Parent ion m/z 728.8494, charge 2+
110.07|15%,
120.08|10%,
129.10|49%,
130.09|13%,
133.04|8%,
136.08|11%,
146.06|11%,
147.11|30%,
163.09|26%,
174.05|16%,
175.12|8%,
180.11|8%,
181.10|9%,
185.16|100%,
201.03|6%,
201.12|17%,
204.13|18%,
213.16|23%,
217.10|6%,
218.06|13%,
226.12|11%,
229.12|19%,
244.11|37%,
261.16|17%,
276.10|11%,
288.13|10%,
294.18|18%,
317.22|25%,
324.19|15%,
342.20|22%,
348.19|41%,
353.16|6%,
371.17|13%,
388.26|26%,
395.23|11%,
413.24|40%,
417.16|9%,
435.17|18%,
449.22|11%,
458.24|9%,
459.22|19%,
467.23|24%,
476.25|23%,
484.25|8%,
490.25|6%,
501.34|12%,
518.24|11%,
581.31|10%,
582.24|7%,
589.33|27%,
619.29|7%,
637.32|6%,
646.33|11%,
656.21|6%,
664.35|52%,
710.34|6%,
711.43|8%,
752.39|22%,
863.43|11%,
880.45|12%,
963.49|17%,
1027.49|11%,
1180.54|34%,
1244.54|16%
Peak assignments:
- 129.10: y1-H2O+
- 130.09: y1-NH3+
- 133.04: imm. C(cam)
- 136.08: imm. Y
- 147.11: y1+
- 185.16: a2+
- 213.16: b2+
- 261.16: y2+
- 348.19: y3+
- 458.24: y4-H2O+
- 459.22: y4-NH3+
- 476.25: y4+
- 589.33: y5+
- 752.39: y6+
- 863.43: y7-NH3+
- 880.45: y7+
- 963.49: y8-CH4SO+
- 1027.49: y8+
- 1180.54: y10-CH4SO+
- 1244.54: y10+
Peptide: IVGC[Carbamidomethyl]M[Oxidation]QYLQSNK (almost certain)
Modifications: carbamidomethylation on C4 and oxidation on M5; Error: -0.5 ppm; Matched intensity: 44%; Bond coverage: 9 of 11; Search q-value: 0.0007; Observed mass: 1455.684 Da; Stretches of unproven order: I1-V2, G3-C4

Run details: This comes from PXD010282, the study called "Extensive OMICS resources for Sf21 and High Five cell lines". The study covers Spodoptera frugiperda and Trichoplusia ni. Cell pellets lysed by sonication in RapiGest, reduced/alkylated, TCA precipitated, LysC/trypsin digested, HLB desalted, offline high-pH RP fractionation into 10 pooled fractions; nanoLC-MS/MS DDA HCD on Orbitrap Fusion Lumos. Sample conditions: strain: Sf21; material: cells; extract: tryptic peptides, high pH reversed-phase prefractionated; method: MaxQuant Andromeda peak list, HCD FTMS. Proteins were digested with trypsin. Peaks come from MaxQuant's processed lists, in which most multiply charged fragments are given as 1+.